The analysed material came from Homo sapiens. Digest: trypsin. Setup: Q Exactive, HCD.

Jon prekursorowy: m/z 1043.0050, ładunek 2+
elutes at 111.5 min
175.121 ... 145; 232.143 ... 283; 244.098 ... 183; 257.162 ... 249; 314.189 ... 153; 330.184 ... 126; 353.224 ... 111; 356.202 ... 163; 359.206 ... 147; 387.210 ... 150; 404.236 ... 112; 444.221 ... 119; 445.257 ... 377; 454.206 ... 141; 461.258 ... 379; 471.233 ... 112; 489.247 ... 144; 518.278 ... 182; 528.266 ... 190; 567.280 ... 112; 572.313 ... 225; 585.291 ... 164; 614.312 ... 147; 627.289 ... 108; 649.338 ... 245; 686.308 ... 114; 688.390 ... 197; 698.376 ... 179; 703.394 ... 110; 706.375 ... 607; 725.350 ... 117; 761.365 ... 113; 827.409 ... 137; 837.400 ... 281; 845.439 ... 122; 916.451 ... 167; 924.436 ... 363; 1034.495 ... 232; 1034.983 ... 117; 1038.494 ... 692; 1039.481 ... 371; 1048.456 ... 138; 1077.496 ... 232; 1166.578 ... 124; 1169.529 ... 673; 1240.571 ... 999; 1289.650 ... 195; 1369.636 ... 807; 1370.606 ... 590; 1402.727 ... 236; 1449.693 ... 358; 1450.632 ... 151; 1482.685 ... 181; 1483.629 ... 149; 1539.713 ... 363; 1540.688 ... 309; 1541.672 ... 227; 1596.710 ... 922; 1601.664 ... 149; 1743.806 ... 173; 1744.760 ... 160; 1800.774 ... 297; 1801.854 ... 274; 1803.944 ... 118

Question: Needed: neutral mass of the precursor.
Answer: Multiplying (m/z − 1.00728) by 2 gives a neutral mass of 2083.995 Da.

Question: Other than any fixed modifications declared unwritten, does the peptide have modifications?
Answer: The answer is no.

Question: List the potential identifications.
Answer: GGGIGFGGLEAMNSMGGFGGVGR (99%)

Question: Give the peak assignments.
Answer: 175.121 -> y1, 232.143 -> y2, 314.189 -> y3-NH3, 445.257 -> y5, 471.233 -> b6-H2O, 489.247 -> b6, 528.266 -> b7-H2O, 585.291 -> b8-H2O, 649.338 -> y7, 698.376 -> b9-H2O, 706.375 -> y8, 761.365 -> y16-H2O++, 827.409 -> b10-H2O, 837.400 -> y9, 916.451 -> b11, 924.436 -> y10, 1034.495 -> prec-NH3++, 1038.494 -> y11, 1169.529 -> y12, 1240.571 -> y13, 1482.685 -> y15, 1539.713 -> y16, 1596.710 -> y17, 1743.806 -> y18

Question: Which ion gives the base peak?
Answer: m/z 1240.571 is assigned as y13, that is, the last 13 residues (AMNSMGGFGGVGR), charge 1+.

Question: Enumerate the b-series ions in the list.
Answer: b6 and b11.

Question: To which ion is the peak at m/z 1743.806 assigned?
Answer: The peak at m/z 1743.806 belongs to y18, i.e. the last 18 residues (FGGLEAMNSMGGFGGVGR), charge 1+.